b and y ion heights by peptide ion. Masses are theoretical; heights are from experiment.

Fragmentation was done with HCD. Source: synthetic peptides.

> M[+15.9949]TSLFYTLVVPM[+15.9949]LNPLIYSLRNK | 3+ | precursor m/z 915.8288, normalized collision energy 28
mz=787.940 int=100.00 y_13++
mz=249.090 int=73.19 b_2
mz=837.474 int=41.16 y_14++
mz=1574.872 int=31.08 y_13
mz=887.008 int=28.91 y_15++
mz=1075.606 int=26.81 y_18++
mz=1103.657 int=25.29 y_9
mz=994.074 int=25.07 y_17++
mz=780.436 int=23.27 y_6
mz=449.206 int=17.49 b_4
mz=336.122 int=16.66 b_3
mz=943.550 int=16.59 y_16++
mz=596.275 int=13.90 b_5
mz=1217.700 int=11.18 y_10
mz=617.373 int=9.05 y_5
mz=893.520 int=7.03 y_7
mz=1072.538 int=6.76 b_9
mz=552.332 int=6.56 y_9++
mz=860.386 int=5.08 b_7
mz=973.470 int=4.47 b_8
mz=759.338 int=4.39 b_6
mz=1171.607 int=3.87 b_10
mz=1249.198 int=3.68 y_21++
mz=609.354 int=3.49 y_10++
mz=739.413 int=3.16 y_12++
mz=530.341 int=3.14 y_4
mz=1330.784 int=3.06 y_11
mz=1673.941 int=3.04 y_14
mz=1205.682 int=2.69 y_20++
mz=261.156 int=2.19 y_2

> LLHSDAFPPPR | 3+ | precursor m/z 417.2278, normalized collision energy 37
mz=466.277 int=100.00 y_4
mz=369.224 int=84.52 y_3
mz=175.119 int=46.14 y_1
mz=272.172 int=28.88 y_2
mz=233.642 int=24.60 y_4++
mz=637.330 int=19.45 b_6
mz=364.234 int=17.19 b_3
mz=566.293 int=16.39 b_5
mz=185.116 int=5.63 y_3++
mz=451.266 int=2.43 b_4
mz=784.399 int=1.86 b_7
mz=283.650 int=1.21 b_5++

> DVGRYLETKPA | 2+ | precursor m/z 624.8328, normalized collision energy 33
mz=187.108 int=100.00 y_2
mz=1062.558 int=20.46 b_9
mz=833.415 int=8.17 b_7
mz=934.463 int=5.24 b_8
mz=580.309 int=4.01 b_10++
mz=315.203 int=2.33 y_3
mz=704.373 int=2.26 b_6
mz=428.225 int=2.13 b_4
mz=215.103 int=1.48 b_2
mz=591.289 int=1.14 b_5
mz=567.319 int=0.98 y_10++
mz=416.250 int=0.94 y_4
mz=1034.563 int=0.35 y_9
mz=531.783 int=0.26 b_9++
mz=272.124 int=0.22 b_3
mz=545.293 int=0.22 y_5
mz=467.735 int=0.20 b_8++
mz=517.785 int=0.20 y_9++
mz=417.211 int=0.19 b_7++
mz=658.377 int=0.14 y_6
mz=352.690 int=0.11 b_6++
mz=821.440 int=0.08 y_7

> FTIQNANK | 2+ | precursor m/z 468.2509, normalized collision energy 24
mz=687.378 int=100.00 y_6
mz=574.294 int=43.36 y_5
mz=249.123 int=41.87 b_2
mz=788.426 int=38.48 y_7
mz=344.193 int=27.05 y_6++
mz=446.236 int=20.78 y_4
mz=261.156 int=7.02 y_2
mz=394.717 int=5.34 y_7++
mz=147.113 int=4.57 y_1
mz=332.193 int=4.24 y_3
mz=490.266 int=2.32 b_4
mz=675.346 int=1.48 b_6
mz=604.309 int=1.41 b_5
mz=362.207 int=0.68 b_3
mz=287.651 int=0.49 y_5++

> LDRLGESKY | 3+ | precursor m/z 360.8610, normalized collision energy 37
mz=182.081 int=100.00 y_1
mz=385.219 int=42.09 b_3
mz=310.176 int=36.69 y_2
mz=397.208 int=18.29 y_3
mz=484.246 int=9.04 y_8++
mz=199.108 int=7.87 y_3++
mz=193.113 int=7.60 b_3++
mz=684.367 int=5.36 b_6
mz=229.118 int=5.14 b_2
mz=426.732 int=3.74 y_7++
mz=583.272 int=3.60 y_5
mz=771.400 int=1.34 b_7
mz=292.140 int=0.53 y_5++